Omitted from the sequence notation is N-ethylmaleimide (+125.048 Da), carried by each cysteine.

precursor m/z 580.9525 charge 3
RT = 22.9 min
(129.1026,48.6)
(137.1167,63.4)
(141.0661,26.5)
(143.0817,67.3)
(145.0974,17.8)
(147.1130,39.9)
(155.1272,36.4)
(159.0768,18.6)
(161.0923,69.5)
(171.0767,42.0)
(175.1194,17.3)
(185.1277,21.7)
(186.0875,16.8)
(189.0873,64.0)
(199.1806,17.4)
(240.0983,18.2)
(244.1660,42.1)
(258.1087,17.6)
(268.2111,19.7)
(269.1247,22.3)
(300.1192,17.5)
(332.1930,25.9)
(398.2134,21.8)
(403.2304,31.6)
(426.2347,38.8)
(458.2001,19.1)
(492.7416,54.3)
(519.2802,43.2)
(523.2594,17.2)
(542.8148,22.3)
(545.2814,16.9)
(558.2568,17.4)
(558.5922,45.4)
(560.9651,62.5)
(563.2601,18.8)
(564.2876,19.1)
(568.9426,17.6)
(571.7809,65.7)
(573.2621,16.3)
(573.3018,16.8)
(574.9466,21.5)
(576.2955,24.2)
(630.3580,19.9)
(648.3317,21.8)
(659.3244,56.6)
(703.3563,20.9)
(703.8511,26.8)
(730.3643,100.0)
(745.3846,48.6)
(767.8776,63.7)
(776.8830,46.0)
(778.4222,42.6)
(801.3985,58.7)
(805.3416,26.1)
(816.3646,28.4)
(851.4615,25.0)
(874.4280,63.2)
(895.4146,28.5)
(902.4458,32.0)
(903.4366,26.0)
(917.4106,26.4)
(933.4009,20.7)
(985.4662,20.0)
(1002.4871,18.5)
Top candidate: STEQK[+8.0142]EQTAANFNEK[+8.0142]
Estimated probability: 99%
Not ruled out: nothing close
Matched intensity: 38%
Protein: Peroxisomal targeting signal 1 receptor (Pex5, O46085)
Taxon: Drosophila melanogaster
Observed mass: 1739.836 Da
Fragment matches: 137.1167 y1-H2O | 155.1272 y1 | 161.0923 a2 | 171.0767 b2-H2O | 189.0873 b2 | 300.1192 b3-H2O | 398.2134 y3 | 523.2594 int EQK[+8.0142]E | 545.2814 y4 | 564.2876 b5-H2O | 574.9466 parent-H2O^3 | 648.3317 y11^2 | 659.3244 y5 | 703.3563 y12-H2O^2 | 703.8511 y12-NH3^2 | 730.3643 y6 | 767.8776 y13-H2O^2 | 776.8830 y13^2 | 801.3985 y7 | 902.4458 y8

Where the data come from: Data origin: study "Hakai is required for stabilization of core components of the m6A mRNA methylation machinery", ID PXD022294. The analysed material came from Drosophila melanogaster. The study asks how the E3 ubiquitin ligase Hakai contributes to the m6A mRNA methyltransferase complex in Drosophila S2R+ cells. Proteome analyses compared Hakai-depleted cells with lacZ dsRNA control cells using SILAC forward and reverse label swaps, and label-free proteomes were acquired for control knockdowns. Protease for the digest: trypsin. Mass spectrometer Q Exactive Plus, fragmentation HCD.